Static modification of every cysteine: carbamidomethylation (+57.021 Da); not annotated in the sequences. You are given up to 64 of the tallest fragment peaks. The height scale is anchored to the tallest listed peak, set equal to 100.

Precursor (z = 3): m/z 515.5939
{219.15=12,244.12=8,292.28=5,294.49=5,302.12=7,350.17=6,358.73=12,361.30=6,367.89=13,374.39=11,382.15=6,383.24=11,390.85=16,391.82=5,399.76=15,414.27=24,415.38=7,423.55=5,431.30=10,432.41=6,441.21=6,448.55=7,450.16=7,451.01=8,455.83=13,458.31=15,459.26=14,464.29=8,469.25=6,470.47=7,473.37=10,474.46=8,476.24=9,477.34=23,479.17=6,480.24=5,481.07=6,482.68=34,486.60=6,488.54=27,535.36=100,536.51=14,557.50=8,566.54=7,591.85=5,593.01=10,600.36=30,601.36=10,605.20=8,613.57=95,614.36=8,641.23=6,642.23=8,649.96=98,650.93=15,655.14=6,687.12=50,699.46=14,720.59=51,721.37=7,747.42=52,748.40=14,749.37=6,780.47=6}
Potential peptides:
  DGM[+15.9949]RPPQFWGLPK 99%
Mods: oxidation on M3 | Formula: C71H105N19O18S | Calculated mass: 1543.7606 Da | Matched intensity: 47% | Cleavages seen: 7 of 12 | Protein match: Uncharacterized protein (TCDM_10537, V5D2Y5) | Neutral mass: 1543.760 Da | Order not fixed by the main ion series: D1-G2, P5-Q7, G10-L11, P12-K13
Peak labels: 244.12: y2, 302.12: b3-18, 374.39: y6^2, 390.85: b7-18^2, 399.76: b7^2, 414.27: y4, 415.38: y4 M+1, 458.31: y11^3 or b4-18, 464.29: b8-18^2, 473.37: b8^2, 476.24: b4, 535.36: y9^2, 557.50: b9-18^2, 600.36: y5, 601.36: y5 M+1, 613.57: y10^2, 687.12: y11^2, 747.42: y6, 748.40: y6 M+1

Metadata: The sample derives from Trypanosoma cruzi Dm28c. The study looks for protein interactors of the mRNA export factors TcSub2 and TceIF4AIII in Trypanosoma cruzi, to find new parts of the trypanosome mRNA maturation and export machinery. Each bait purification is paired with a wild-type control purification. Experimental condition: strain: Dm28c; genotype: wild type. Proteolytic enzyme: trypsin. Note that the instrument was LTQ Orbitrap XL ETD. Fragment m/z values are accurate only to about 0.5.